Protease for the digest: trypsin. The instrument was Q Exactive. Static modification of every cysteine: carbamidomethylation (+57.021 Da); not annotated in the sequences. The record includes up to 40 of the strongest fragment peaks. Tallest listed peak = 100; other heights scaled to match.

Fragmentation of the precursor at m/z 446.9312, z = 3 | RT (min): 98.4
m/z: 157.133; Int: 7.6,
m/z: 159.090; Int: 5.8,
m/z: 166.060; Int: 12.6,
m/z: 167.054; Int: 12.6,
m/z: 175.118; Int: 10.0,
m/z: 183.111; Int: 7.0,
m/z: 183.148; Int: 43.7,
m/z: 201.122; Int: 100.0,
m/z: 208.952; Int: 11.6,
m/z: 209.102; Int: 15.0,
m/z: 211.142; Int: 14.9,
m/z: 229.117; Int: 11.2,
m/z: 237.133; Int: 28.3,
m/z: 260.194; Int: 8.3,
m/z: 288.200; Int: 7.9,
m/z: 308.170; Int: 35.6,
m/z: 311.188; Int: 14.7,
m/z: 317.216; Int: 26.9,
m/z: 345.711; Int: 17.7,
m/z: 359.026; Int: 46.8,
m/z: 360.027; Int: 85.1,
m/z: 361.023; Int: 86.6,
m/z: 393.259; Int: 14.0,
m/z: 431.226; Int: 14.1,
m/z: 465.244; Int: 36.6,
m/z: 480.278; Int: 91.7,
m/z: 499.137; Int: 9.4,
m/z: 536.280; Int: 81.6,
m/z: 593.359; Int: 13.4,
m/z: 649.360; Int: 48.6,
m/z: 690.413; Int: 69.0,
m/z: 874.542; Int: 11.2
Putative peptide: DLVHAIPLYGIK
Confidence: 99%
Lower-ranked matches: n/a
Formula: C64H103N15O16
Monoisotopic mass: 1337.7707 Da
Mass error: +0.8 ppm
Matched intensity: 67%
Bond coverage: 8 of 11
Measured neutral mass: 1337.772 Da
Residues the ladder does not order: D1-L2, V3-H4, I11-K12
Peaks accounted for:
- int. IP-28, 183.148
- a2, 201.122
- int. HA, 209.102
- int. IP, 211.142
- b2, 229.117
- int. VH, 237.133
- y2, 260.194
- int. VHA, 308.170
- y3, 317.216
- y6^2, 345.711
- int. PLYG, 431.226
- b4, 465.244
- y4, 480.278
- b5, 536.280
- y5, 593.359
- b6, 649.360
- y6, 690.413
- y8, 874.542